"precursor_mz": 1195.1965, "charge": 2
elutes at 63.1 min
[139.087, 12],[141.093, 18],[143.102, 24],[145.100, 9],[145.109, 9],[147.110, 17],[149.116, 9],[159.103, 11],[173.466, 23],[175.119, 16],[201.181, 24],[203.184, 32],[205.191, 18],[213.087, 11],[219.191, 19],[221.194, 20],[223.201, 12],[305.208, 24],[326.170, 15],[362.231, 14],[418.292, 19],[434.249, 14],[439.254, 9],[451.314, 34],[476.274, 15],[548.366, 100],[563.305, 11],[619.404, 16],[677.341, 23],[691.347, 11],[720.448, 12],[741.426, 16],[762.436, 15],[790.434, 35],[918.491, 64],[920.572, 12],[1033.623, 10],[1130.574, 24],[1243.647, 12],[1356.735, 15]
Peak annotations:
451.314,y1
548.366,y2
619.404,y3
720.448,y4
920.572,y6
362.231,b1
476.274,b2
563.305,b3
677.341,b5
790.434,b6
918.491,b7
1130.574,b9
1243.647,b10
1356.735,b11
762.436,a6
213.087,int. PD
326.170,int. PDL
439.254,int. PDLL
Leading candidate: [+304.2054]-GNSGGIQPDLLISLTAPK[+304.2054]
Certainty: 0.99
Mods: an iTRAQ 8-plex tag on the N-terminus and an iTRAQ 8-plex tag on K18
Molecular formula: C92[13C]14H181N27[15N]2O32
Intensity explained: 55%
Bonds covered: 14 of 17
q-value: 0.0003
Stretches of unproven order: P8-D9, S13-L14

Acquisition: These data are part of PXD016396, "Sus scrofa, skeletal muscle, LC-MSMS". Source organism: Sus scrofa domesticus. Weaned piglets were fed a control diet (1.31% lysine), a lysine-deficient diet (0.83%), or a lysine-deficient diet followed by rescue with the control level, to test whether satellite cells and the mTORC1 pathway mediate lysine-driven muscle growth. Longissimus dorsi muscle from day 28 was analysed by 8-plex iTRAQ proteomics, with the three diet groups multiplexed in each run. Recorded for this sample: run type: fraction series; strain: Duroc x Landrace x Large White crossbred; material: longissimus dorsi skeletal muscle; multiplexed diets: control (1.31% lysine), lysine deficiency (0.83% lysine), lysine rescue, pooled reference; fraction: 8. Cleavage enzyme: trypsin. MS/MS on Orbitrap Fusion, fragmentation by HCD.